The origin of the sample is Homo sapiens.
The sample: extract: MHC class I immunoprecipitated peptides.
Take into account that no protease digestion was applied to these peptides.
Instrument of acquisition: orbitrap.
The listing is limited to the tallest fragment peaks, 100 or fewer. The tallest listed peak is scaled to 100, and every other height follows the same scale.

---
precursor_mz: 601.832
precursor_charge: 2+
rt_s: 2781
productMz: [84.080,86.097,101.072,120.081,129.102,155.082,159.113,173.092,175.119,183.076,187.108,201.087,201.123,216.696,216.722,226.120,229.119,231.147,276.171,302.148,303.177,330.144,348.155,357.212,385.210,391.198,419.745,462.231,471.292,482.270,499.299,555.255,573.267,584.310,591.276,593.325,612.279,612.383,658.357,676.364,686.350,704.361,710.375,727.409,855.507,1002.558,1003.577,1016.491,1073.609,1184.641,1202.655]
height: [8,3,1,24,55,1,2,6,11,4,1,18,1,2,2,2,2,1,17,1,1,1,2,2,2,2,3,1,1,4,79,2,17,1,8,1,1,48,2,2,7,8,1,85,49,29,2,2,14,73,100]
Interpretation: EAFKDIPVQR (prob. 99%)
Modified residues: none
Molecular formula: C54H87N15O16
Monoisotopic mass: 1201.6455 Da
Bonds covered: 8 of 9
Species: Homo sapiens
Observed mass: 1201.649 Da
Stretches of unproven order: P7-V8
Fragment matches:
m/z 84.080: K-17 immonium
m/z 86.097: L/I immonium
m/z 101.072: Q immonium
m/z 120.081: F immonium
m/z 173.092: a2
m/z 175.119: y1
m/z 183.076: b2-18
m/z 201.087: b2
m/z 201.123: DI-28 internal
m/z 229.119: DI internal
m/z 276.171: FK internal
m/z 303.177: y2
m/z 330.144: b3-18
m/z 348.155: b3
m/z 357.212: KDI internal
m/z 391.198: FKD internal
m/z 419.745: y7-17^2
m/z 462.231: AFKD internal
m/z 482.270: y4-17
m/z 499.299: y4
m/z 573.267: b5-18
m/z 591.276: b5
m/z 612.383: y5
m/z 676.364: a6
m/z 686.350: b6-18
m/z 704.361: b6
m/z 727.409: y6
m/z 855.507: y7
m/z 1073.609: y9
m/z 1202.655: precursor